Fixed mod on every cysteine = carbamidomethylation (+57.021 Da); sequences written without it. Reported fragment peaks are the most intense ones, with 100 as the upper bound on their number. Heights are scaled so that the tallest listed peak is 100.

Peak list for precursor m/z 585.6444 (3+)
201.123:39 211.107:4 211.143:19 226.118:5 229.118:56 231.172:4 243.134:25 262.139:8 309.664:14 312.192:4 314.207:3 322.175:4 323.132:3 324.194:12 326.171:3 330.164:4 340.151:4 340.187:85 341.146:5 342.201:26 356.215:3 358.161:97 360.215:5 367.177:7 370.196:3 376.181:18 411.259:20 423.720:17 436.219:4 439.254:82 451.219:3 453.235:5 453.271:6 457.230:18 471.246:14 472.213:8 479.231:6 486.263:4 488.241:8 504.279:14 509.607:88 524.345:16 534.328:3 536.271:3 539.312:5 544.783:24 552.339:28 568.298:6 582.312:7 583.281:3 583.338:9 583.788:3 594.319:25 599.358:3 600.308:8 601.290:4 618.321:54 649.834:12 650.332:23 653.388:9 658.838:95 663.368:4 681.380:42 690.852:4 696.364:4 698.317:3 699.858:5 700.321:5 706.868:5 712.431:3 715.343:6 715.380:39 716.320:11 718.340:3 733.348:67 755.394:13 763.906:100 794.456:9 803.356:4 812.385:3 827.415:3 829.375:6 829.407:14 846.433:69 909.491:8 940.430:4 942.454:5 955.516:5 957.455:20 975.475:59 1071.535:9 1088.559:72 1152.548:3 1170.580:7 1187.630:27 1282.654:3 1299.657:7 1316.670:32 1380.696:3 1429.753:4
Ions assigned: 262.139 y_2 +DK | 376.181 y_3 +N | 504.279 y_4 +K | 618.321 y_5 +N | 309.664 y_5^2+ | 733.348 y_6 +D | 367.177 y_6^2+ | 846.433 y_7 +L | 423.720 y_7^2+ | 975.475 y_8 +E | 488.241 y_8^2+ | 1088.559 y_9 +L | 544.783 y_9^2+ | 1187.630 y_10 +V | 594.319 y_10^2+ | 1316.670 y_11 +E | 658.838 y_11^2+ | 1429.753 y_12 +I | 715.380 y_12^2+ | 763.906 y_13^2+ +P | 509.607 y_13^3+ | 229.118 b_2 +DI | 326.171 b_3 +P | 439.254 b_4 +I | 568.298 b_5 +E | 909.491 b_8 +VLE | 486.263 y_4-H2O | 600.308 y_5-H2O | 601.290 y_5-NH3 | 715.343 y_6-H2O | 716.320 y_6-NH3 | 829.407 y_7-NH3 | 957.455 y_8-H2O | 479.231 y_8-H2O^2+ | 1071.535 y_9-NH3 | 536.271 y_9-NH3^2+ | 649.834 y_11-H2O^2+ | 706.868 y_12-NH3^2+ | 755.394 y_13-NH3^2+ | 211.107 b_2-H2O | 201.123 a_2 | 411.259 a_4 | 211.143 int(IP) | 243.134 int(IE) | 322.175 int(PIE-H2O) | 324.194 int(IEV-H2O) | 340.151 int(ELD-H2O) | 340.187 int(PIE) | 342.201 int(IEV) | 358.161 int(ELD) | 453.271 int(IPIE) | 471.246 int(EVLE) | 472.213 int(DNKN) | 552.339 int(PIEVL) | 681.380 int(PIEVLE)
Possible peptides:
1. DIPIEVLELDNKNDK [0.99]
Mods: none | Theoretical neutral mass: 1753.9098 Da | Precursor mass error: +0.9 ppm | Bond coverage: 12 of 14 | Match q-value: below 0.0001 | Observed mass: 1753.911 Da | Order not fixed by the main ion series: D1-I2, D14-K15

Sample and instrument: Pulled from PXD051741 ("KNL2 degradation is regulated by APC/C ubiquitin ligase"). Species: Arabidopsis thaliana. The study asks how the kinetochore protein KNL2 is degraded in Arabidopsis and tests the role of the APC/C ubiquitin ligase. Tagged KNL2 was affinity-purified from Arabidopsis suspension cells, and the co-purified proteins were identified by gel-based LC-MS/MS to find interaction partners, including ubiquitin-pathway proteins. Sample conditions: extract: IgG bead affinity purification, in-gel tryptic digest. Proteins were proteolysed with trypsin. The instrument was maXis.